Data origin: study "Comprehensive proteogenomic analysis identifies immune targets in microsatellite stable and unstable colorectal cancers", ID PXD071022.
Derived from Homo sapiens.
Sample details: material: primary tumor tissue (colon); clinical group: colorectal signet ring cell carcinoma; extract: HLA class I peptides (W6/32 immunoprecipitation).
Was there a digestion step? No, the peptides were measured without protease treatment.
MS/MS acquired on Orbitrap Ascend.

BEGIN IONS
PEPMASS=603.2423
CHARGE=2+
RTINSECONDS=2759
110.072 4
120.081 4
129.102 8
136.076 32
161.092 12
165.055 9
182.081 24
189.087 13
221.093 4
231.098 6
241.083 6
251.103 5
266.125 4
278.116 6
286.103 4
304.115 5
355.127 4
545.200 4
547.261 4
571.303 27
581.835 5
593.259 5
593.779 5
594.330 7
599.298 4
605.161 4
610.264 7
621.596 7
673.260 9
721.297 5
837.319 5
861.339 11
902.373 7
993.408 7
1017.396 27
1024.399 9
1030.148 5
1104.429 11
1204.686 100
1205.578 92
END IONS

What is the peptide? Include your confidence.
TSDYEHQYY
Certainty: almost certain, 99%

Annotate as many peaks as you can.
imm. Y = 136.076 | y7 = 1017.396 | y1 = 182.081 | b2 = 189.087 | a2 = 161.092 | y8 = 1104.429 | b7 = 861.339 | b8 = 1024.399 | y6 = 902.373 | y4 = 610.264 | y5-H2O = 721.297 | b3 = 304.115 | b3-H2O = 286.103 | imm. H = 110.072 | DYEH internal = 545.200

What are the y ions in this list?
y1, y4, y6, y7 and y8.